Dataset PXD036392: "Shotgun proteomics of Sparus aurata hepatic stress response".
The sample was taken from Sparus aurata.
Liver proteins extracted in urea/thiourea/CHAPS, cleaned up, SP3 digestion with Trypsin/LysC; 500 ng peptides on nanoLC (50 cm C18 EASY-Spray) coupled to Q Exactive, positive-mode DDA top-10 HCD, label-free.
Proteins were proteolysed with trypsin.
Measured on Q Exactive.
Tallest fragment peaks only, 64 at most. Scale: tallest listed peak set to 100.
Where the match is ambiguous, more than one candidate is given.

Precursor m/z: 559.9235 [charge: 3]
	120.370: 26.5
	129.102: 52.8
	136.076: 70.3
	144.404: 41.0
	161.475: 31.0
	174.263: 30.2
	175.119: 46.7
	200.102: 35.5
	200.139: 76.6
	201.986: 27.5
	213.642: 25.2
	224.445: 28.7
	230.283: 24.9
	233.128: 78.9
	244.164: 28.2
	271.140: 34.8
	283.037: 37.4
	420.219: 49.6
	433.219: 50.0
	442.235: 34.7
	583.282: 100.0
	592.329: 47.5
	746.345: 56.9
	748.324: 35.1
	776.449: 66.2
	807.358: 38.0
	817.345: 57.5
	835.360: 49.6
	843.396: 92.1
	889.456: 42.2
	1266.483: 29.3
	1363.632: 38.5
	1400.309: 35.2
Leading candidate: RFEEEGSPYYSSAR
Assignment confidence: almost certain, 99%
Molecular formula: C73H104N20O26; Mass error: +3.3 ppm; Explained intensity: 43%; Bonds covered: 7 of 13; Protein's organism: Sparus aurata; Measured neutral mass: 1676.749 Da; Stretches of unproven order: R1-E3, E4-G6, S11-A13
Annotated peaks:
ion	m/z
y1	175.12
y4	420.22
y5	583.28
y6	746.35
y7	843.40
b3	433.22
b6	748.32
b7	835.36
b7-H2O	817.35
a7	807.36
imm. Y	136.08